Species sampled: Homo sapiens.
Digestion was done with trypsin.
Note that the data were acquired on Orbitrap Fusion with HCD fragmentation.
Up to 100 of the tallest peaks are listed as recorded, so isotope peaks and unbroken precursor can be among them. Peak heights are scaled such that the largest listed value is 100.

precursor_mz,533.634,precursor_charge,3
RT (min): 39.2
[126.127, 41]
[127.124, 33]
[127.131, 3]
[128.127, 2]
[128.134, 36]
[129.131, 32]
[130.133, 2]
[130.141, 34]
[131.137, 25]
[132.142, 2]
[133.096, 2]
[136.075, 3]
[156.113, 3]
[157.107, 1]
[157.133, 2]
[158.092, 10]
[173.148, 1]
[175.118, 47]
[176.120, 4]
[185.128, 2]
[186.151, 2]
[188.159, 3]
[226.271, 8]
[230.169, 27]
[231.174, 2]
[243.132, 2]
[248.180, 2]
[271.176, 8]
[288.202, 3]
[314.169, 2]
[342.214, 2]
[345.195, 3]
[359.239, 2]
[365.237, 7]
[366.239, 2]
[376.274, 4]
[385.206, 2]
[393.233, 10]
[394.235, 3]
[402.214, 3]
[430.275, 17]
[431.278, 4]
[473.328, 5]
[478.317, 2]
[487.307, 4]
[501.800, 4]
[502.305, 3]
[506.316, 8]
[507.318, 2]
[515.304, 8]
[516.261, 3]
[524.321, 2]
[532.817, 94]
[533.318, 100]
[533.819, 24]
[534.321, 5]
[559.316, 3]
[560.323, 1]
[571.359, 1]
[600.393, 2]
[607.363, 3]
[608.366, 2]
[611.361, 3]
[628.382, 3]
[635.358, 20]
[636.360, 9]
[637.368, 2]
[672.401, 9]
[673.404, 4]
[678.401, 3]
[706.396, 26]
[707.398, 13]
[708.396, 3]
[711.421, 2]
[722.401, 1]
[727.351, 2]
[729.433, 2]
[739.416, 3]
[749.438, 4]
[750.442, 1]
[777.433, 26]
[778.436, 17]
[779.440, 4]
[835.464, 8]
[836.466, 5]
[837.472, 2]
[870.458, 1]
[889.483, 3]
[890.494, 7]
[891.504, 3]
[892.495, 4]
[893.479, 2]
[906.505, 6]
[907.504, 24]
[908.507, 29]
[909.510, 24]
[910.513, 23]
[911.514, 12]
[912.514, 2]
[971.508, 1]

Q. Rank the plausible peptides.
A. [TMT6plex]-N[Deamidated]GLITMQSHVIR
Confidence: 0.99

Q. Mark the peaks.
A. tag reporter at 126.127; tag reporter at 127.124; tag reporter at 127.131; tag reporter at 128.127; tag reporter at 128.134; tag reporter at 129.131; tag reporter at 130.133; tag reporter at 130.141; tag reporter at 131.137; tag reporter isotope at 132.142; y1-H2O at 157.107; y1-NH3 at 158.092; y1 at 175.118; y1 isotope at 176.120; tag ion at 230.169; tag ion isotope at 231.174; y2-NH3 at 271.176; y2 at 288.202; b1 at 345.195; b2 at 402.214; a3 at 487.307; y4-H2O at 506.316; y4-H2O isotope at 507.318; b3 at 515.304; y4 at 524.321; a4 at 600.393; y5 at 611.361; b4 at 628.382; b5-H2O at 711.421; y6-NH3 at 722.401; b5 at 729.433; y6 at 739.416; y7 at 870.458; y8 at 971.508

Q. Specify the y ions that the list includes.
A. y1, y2, y4, y5, y6, y7 and y8.

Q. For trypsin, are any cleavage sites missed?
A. None were missed.

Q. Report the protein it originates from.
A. General transcription factor 3C polypeptide 1 (GTF3C1, Q12789), residues 219 to 230.

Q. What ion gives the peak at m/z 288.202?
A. That's y2 at m/z 288.202, in other words the last 2 residues (IR), charge 1+.